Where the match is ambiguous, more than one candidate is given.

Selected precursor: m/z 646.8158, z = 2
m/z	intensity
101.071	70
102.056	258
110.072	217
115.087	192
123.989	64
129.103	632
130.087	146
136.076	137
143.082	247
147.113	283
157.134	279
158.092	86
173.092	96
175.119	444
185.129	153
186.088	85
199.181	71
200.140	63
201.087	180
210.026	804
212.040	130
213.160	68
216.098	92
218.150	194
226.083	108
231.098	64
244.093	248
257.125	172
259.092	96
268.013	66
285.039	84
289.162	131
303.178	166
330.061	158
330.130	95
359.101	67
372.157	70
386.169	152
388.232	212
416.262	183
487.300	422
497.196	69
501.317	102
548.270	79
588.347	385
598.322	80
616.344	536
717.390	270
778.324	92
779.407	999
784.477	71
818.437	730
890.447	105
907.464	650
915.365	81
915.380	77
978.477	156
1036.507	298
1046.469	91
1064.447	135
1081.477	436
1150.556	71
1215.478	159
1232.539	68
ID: AANEQYEALQR
Posterior probability: 99%
Modified residues: none | Monoisotopic mass: 1291.6157 Da | Mass error: +1.1 ppm | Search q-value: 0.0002 | Species: Trypanosoma brucei | Precursor neutral mass: 1291.617 Da | Residues the ladder does not order: none
Annotation: 101.07: Imm-Q; 102.06: Imm-E; 115.09: a2; 136.08: Imm-Y; 143.08: b2; 158.09: y1-17; 175.12: y1; 257.13: b3; 303.18: y2; 386.17: b4; 416.26: y3; 487.30: y4; 497.20: b5-17; 616.34: y5; 779.41: y6; 907.46: y7; 1036.51: y8; 1150.56: y9

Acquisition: Sample organism: Trypanosoma brucei. The sample: material: cells; time: bloodstream form. The protein sample was treated with trypsin for digestion. MS instrument: Q Exactive. Fragment m/z values are singly charged equivalents where a charge could be assigned, and as recorded otherwise.